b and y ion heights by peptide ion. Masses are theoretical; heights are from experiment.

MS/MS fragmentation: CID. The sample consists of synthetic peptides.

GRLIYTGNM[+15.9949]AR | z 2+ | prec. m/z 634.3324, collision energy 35
214.13 (48%) b2
246.16 (13%) y2
282.63 (6%) y5^2
302.18 (2%) b5^2
327.21 (19%) b3
333.16 (4%) y6^2
381.22 (1%) b7^2
393.19 (6%) y3
414.69 (7%) y7^2
438.24 (3%) b8^2
440.30 (50%) b4
471.23 (5%) y8^2
507.23 (11%) y4
511.76 (11%) b9^2
527.77 (4%) y9^2
547.28 (16%) b10^2
564.26 (43%) y5
605.82 (9%) y10^2
665.30 (48%) y6
704.41 (26%) b6
761.43 (14%) b7
828.37 (100%) y7
875.47 (32%) b8
941.45 (40%) y8
1022.51 (14%) b9
1054.54 (58%) y9
1093.55 (38%) b10

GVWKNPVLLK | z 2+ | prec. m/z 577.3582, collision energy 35
260.20 (12%) y2
285.20 (1%) y5^2
293.16 (1%) b5^2
341.69 (2%) b6^2
342.23 (2%) y6^2
343.18 (7%) b3
373.28 (12%) y3
391.22 (3%) b7^2
406.27 (4%) y7^2
447.76 (4%) b8^2
471.27 (4%) b4
472.35 (1%) y4
499.31 (100%) y8^2
504.31 (2%) b9^2
548.85 (4%) y9^2
569.40 (33%) y5
585.31 (6%) b5
682.37 (2%) b6
683.45 (78%) y6
781.44 (7%) b7
811.54 (31%) y7
894.52 (23%) b8
997.62 (14%) y8
1007.60 (18%) b9

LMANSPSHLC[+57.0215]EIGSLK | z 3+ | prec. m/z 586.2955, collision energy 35
174.12 (1%) y3^2
245.13 (5%) b2
259.17 (1%) y5^2
260.20 (1%) y2
316.17 (1%) b3
347.23 (1%) y3
403.71 (1%) y7^2
404.25 (1%) y4
419.70 (1%) b8^2
430.21 (1%) b4
460.25 (1%) y8^2
476.24 (1%) b9^2
517.24 (1%) b5
517.33 (1%) y5
528.78 (1%) y9^2
556.25 (1%) b10^2
572.29 (1%) y10^2
614.30 (1%) b6
620.78 (6%) b11^2
620.82 (6%) y11^2
646.38 (1%) y6
664.34 (6%) y12^2
677.32 (1%) b12^2
701.33 (1%) b7
705.83 (1%) b13^2
721.36 (12%) y13^2
749.34 (2%) b14^2
756.88 (100%) y14^2
806.41 (1%) y7
822.40 (9%) y15^2
838.39 (1%) b8
919.49 (1%) y8
951.47 (1%) b9
1056.55 (1%) y9
1111.50 (1%) b10
1143.58 (1%) y10
1240.54 (1%) b11
1240.64 (1%) y11

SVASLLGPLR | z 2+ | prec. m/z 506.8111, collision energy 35
175.12 (1%) y1
187.11 (6%) b2
258.14 (3%) b3
278.18 (1%) y5^2
288.20 (1%) y2
345.18 (2%) b4
378.24 (1%) y7^2
385.26 (24%) y3
413.76 (8%) y8^2
442.28 (100%) y4
458.26 (16%) b5
463.30 (1%) y9^2
555.36 (42%) y5
571.34 (48%) b6
628.37 (15%) b7
668.45 (5%) y6
725.42 (1%) b8
755.48 (8%) y7
826.51 (23%) y8
838.50 (2%) b9

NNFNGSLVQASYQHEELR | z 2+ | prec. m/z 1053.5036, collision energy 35
376.16 (3%) b3
417.25 (6%) y3
490.20 (1%) b4
546.29 (13%) y4
547.23 (5%) b5
630.80 (1%) y10^2
634.26 (2%) b6
680.34 (2%) y11^2
683.35 (33%) y5
736.88 (3%) y12^2
747.34 (3%) b7
780.39 (2%) y13^2
780.86 (1%) b14^2
808.90 (12%) y14^2
811.41 (34%) y6
845.38 (1%) b15^2
846.41 (6%) b8
865.93 (18%) y15^2
939.46 (31%) y16^2
966.45 (1%) b17^2
974.47 (32%) y7
996.48 (10%) y17^2
1045.51 (5%) b10
1061.50 (39%) y8
1132.54 (70%) y9
1260.60 (100%) y10
1295.60 (1%) b12
1359.67 (55%) y11
1423.66 (4%) b13
1472.75 (19%) y12
1559.78 (8%) y13
1560.72 (12%) b14
1616.80 (13%) y14
1689.76 (5%) b15
1730.85 (8%) y15
1818.80 (7%) b16
1877.91 (1%) y16
1931.89 (7%) b17

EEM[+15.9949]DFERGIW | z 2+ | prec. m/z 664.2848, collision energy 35
205.10 (54%) y1
259.09 (6%) b2
318.18 (3%) y2
375.20 (4%) y3
404.21 (2%) y6^2
406.13 (1%) b3
477.19 (4%) b7^2
505.70 (16%) b8^2
521.15 (5%) b4
531.30 (47%) y4
535.24 (20%) y8^2
562.24 (68%) b9^2
599.76 (9%) y9^2
660.35 (1%) y5
797.27 (5%) b6
807.41 (11%) y6
922.44 (16%) y7
953.37 (11%) b7
1010.39 (6%) b8
1069.48 (7%) y8
1123.47 (100%) b9

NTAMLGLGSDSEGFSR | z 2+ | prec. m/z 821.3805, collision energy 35
262.15 (3%) y2
287.14 (2%) b3
409.22 (3%) y3
418.18 (9%) b4
466.24 (11%) y4
531.26 (11%) b5
556.25 (2%) y11^2
588.28 (6%) b6
595.28 (7%) y5
612.80 (3%) y12^2
678.32 (6%) y13^2
682.32 (14%) y6
701.37 (27%) b7
713.84 (15%) y14^2
758.39 (17%) b8
764.36 (6%) y15^2
797.34 (19%) y7
845.42 (6%) b9
884.37 (29%) y8
941.40 (100%) y9
960.45 (8%) b10
1047.48 (6%) b11
1054.48 (20%) y10
1111.50 (55%) y11
1176.52 (10%) b12
1224.59 (29%) y12
1233.54 (2%) b13
1355.63 (13%) y13
1380.61 (11%) b14
1426.66 (2%) y14
1467.64 (5%) b15

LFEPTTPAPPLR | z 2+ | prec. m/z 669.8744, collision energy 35
261.16 (19%) b2
288.20 (1%) y2
325.70 (2%) y6^2
376.23 (1%) y7^2
385.26 (1%) y3
390.20 (19%) b3
426.75 (1%) y8^2
475.28 (33%) y9^2
482.31 (23%) y4
487.26 (1%) b4
539.80 (29%) y10^2
553.35 (1%) y5
588.30 (2%) b5
613.33 (4%) y11^2
650.40 (61%) y6
689.35 (20%) b6
751.45 (7%) y7
786.40 (1%) b7
852.49 (3%) y8
857.44 (11%) b8
949.55 (100%) y9
954.49 (1%) b9
1051.55 (1%) b10
1078.59 (17%) y10
1164.63 (2%) b11
1225.66 (1%) y11

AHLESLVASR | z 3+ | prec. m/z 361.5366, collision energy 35
105.06 (1%) b2^2
131.58 (1%) y2^2
167.10 (4%) y3^2
175.12 (9%) y1
209.10 (1%) b2
216.63 (44%) y4^2
226.12 (1%) b4^2
262.15 (17%) y2
269.63 (2%) b5^2
273.17 (3%) y5^2
322.19 (1%) b3
326.18 (29%) b6^2
333.19 (95%) y3
375.71 (100%) b7^2
381.21 (5%) y7^2
411.23 (20%) b8^2
432.26 (47%) y4
437.75 (1%) y8^2
451.23 (2%) b4
454.75 (2%) b9^2
506.28 (1%) y9^2
538.26 (7%) b5
545.34 (1%) y5
632.37 (1%) y6
651.35 (45%) b6
750.41 (4%) b7
821.45 (1%) b8
908.48 (1%) b9

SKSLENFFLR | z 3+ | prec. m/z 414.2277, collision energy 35
152.09 (1%) b3^2
175.12 (8%) y1
216.13 (8%) b2
218.14 (11%) y3^2
273.15 (7%) b5^2
288.20 (57%) y2
291.67 (21%) y4^2
303.17 (2%) b3
330.17 (23%) b6^2
348.70 (31%) y5^2
403.71 (71%) b7^2
413.22 (1%) y6^2
416.25 (1%) b4
435.27 (100%) y3
469.76 (2%) y7^2
477.24 (9%) b8^2
513.27 (12%) y8^2
533.78 (3%) b9^2
545.29 (18%) b5
577.32 (2%) y9^2
582.34 (22%) y4
659.34 (15%) b6
696.38 (8%) y5
806.40 (6%) b7
825.43 (1%) y6
953.47 (1%) b8

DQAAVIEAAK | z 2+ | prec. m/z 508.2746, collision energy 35
147.11 (1%) y1
218.15 (2%) y2
244.09 (50%) b2
289.19 (5%) y3
315.13 (32%) b3
351.21 (1%) y7^2
386.17 (27%) b4
418.23 (13%) y4
450.76 (2%) y9^2
485.24 (25%) b5
531.31 (43%) y5
598.32 (7%) b6
630.38 (51%) y6
701.42 (54%) y7
727.36 (3%) b7
772.46 (100%) y8
798.40 (2%) b8
869.44 (5%) b9
900.51 (1%) y9

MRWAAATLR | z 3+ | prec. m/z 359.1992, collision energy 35
144.58 (1%) b2^2
144.61 (1%) y2^2
175.12 (11%) y1
195.13 (10%) y3^2
230.65 (25%) y4^2
237.62 (2%) b3^2
266.17 (10%) y5^2
273.14 (43%) b4^2
288.15 (22%) b2
288.20 (22%) y2
301.68 (2%) y6^2
308.65 (100%) b5^2
344.17 (60%) b6^2
389.25 (54%) y3
394.70 (11%) b7^2
394.72 (11%) y7^2
451.24 (2%) b8^2
460.29 (69%) y4
472.77 (10%) y8^2
474.23 (14%) b3
531.32 (16%) y5
545.27 (35%) b4
602.36 (1%) y6
616.30 (22%) b5
687.34 (5%) b6
788.39 (1%) b7
788.44 (1%) y7
901.47 (1%) b8